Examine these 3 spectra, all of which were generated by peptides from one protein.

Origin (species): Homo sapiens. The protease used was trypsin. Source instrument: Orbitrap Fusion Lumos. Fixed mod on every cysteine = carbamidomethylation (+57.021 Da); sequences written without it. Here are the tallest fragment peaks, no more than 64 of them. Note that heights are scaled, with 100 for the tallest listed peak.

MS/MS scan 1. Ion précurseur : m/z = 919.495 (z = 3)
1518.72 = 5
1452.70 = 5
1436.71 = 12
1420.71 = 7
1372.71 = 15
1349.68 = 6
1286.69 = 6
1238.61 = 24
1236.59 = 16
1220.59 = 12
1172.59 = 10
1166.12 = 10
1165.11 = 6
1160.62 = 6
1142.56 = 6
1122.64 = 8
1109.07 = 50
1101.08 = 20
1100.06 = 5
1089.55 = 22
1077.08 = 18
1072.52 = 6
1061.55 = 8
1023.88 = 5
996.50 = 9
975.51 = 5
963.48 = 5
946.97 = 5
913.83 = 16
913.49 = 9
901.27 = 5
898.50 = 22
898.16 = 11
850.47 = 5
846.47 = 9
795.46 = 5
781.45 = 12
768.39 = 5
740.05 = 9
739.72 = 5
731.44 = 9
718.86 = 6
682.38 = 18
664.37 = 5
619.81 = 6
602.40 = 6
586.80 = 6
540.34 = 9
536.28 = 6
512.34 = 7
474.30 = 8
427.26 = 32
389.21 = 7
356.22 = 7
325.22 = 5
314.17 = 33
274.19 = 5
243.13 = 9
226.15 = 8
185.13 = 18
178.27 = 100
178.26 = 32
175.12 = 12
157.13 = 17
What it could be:
  ALELLPKVEEVVSLM(+15.99)NEDEKTVVR	0.99
Annotated peaks:
175.12 → y1
274.19 → y2
474.30 → y4
602.40 → y5
731.44 → y6
846.47 → y7
975.51 → y8
1089.55 → y9
1236.59 → y10
1349.68 → y11
1436.71 → y12
718.86 → y12²⁺
768.39 → y13²⁺
946.97 → y16²⁺
996.50 → y17²⁺
1109.07 → y19²⁺
1286.69 → y22²⁺
185.13 → b2
314.17 → b3
427.26 → b4
540.34 → b5
1122.64 → b10
1072.52 → y9-NH3
1172.59 → y10-CH4SO
1372.71 → y12-CH4SO
1077.08 → y19-CH4SO²⁺
1100.06 → y19-H2O²⁺
157.13 → a2
512.34 → a5
898.16 → precursor-CH4SO³⁺
913.49 → precursor-H2O³⁺
913.83 → precursor-NH3³⁺
226.15 → PK internal
243.13 → LE internal
325.22 → PKV internal
356.22 → LEL internal
682.38 → PKVEEV internal
898.50 → precursor-CH4SO³⁺ isotope

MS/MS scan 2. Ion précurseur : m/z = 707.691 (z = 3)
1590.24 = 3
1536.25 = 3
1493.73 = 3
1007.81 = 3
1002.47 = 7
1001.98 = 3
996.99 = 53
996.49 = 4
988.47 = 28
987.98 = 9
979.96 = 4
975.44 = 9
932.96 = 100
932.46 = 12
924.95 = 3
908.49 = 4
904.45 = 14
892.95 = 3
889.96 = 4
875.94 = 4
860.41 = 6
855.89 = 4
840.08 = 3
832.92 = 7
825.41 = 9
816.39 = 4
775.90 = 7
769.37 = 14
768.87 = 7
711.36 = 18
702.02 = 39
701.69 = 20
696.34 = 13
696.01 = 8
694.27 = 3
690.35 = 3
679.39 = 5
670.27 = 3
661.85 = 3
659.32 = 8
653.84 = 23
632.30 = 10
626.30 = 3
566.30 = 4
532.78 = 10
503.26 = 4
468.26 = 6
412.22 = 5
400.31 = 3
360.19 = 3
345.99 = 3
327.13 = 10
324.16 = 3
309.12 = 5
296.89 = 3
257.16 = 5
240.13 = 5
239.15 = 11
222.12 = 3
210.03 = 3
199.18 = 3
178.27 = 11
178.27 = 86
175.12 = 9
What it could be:
  KQGGTLDDLEEQARELYR	0.99
Annotated peaks:
175.12 → y1
468.26 → y7²⁺
532.78 → y8²⁺
653.84 → y10²⁺
711.36 → y11²⁺
768.87 → y12²⁺
825.41 → y13²⁺
875.94 → y14²⁺
904.45 → y15²⁺
932.96 → y16²⁺
996.99 → y17²⁺
257.16 → b2
360.19 → y5-NH3²⁺
987.98 → y17-H2O²⁺
988.47 → y17-NH3²⁺
239.15 → b2-H2O
240.13 → b2-NH3
701.69 → precursor-H2O³⁺
702.02 → precursor-NH3³⁺

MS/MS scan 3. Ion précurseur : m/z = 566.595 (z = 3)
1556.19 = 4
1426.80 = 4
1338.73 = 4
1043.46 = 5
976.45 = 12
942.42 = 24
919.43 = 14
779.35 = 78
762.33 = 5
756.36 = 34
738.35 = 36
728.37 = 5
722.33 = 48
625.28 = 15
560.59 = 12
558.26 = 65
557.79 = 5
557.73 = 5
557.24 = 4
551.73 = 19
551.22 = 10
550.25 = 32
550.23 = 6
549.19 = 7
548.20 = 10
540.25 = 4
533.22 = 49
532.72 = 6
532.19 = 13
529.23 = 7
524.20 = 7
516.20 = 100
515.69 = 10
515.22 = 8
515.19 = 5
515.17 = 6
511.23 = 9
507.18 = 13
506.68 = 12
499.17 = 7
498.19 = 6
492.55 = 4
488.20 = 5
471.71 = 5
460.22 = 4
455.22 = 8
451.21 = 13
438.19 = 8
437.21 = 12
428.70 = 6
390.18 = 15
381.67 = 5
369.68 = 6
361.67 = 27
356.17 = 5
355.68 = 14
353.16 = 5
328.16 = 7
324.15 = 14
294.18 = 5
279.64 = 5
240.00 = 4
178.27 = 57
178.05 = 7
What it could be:
  QRGTDPTYGPNGCFK	0.99
Annotated peaks:
294.18 → y2
511.23 → y4
625.28 → y5
722.33 → y6
361.67 → y6²⁺
779.35 → y7
390.18 → y7²⁺
942.42 → y8
471.71 → y8²⁺
1043.46 → y9
558.26 → b5
279.64 → b5²⁺
328.16 → b6²⁺
756.36 → b7
919.43 → b8
460.22 → b8²⁺
976.45 → b9
353.16 → y6-NH3²⁺
762.33 → y7-NH3
381.67 → y7-NH3²⁺
540.25 → b5-H2O
738.35 → b7-H2O
369.68 → b7-H2O²⁺
451.21 → b8-H2O²⁺
728.37 → a7
560.59 → precursor-H2O³⁺

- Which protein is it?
  Inhibitor of nuclear factor kappa-B kinase subunit beta (IKBKB, O14920).

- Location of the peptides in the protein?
  QRGTDPTYGPNGCFK (287-301), KQGGTLDDLEEQARELYR (555-572), ALELLPKVEEVVSLMNEDEKTVVR (622-645).

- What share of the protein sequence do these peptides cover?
  8%, that is 57 of 756 residues.